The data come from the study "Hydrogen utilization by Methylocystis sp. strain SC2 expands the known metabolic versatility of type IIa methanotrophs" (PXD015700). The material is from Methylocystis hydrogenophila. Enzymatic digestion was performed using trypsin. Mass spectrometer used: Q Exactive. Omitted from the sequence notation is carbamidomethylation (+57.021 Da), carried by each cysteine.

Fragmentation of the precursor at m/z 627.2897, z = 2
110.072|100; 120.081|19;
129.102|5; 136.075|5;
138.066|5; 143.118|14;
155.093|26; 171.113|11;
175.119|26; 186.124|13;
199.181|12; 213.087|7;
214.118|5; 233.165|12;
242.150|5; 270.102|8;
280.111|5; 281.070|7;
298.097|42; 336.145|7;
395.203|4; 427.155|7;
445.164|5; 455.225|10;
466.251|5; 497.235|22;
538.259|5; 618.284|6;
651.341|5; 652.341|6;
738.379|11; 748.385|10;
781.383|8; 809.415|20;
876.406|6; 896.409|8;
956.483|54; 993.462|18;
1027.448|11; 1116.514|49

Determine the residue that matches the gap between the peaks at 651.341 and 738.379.
Here the gap is 87.038, a match for serine (S) with its residue mass of 87.032.

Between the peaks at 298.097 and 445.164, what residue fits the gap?
The match is phenylalanine (F): gap 147.067, residue mass 147.068.

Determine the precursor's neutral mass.
1252.565 Da, the result of (m/z minus 1.00728) times 2.

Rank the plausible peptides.
HCFASLFTDR
Chance of being right: 99%
Lower-ranked matches: none

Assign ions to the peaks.
imm(H) 110.072
imm(F) 120.081
y1 175.119
a2 270.102
b2 298.097
b3-H2O 427.155
b3 445.164
y4 538.259
precursor-H2O²⁺ 618.284
y5 651.341
y6 738.379
y7 809.415
y8 956.483
y9 1116.514

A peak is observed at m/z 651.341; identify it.
m/z 651.341 is assigned as y5, that is, the last 5 residues (LFTDR), charge 1+.

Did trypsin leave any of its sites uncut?
No missed cleavages.

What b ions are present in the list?
b2 and b3.

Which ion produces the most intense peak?
m/z 110.072 is identified as imm(H), representing the immonium ion of histidine.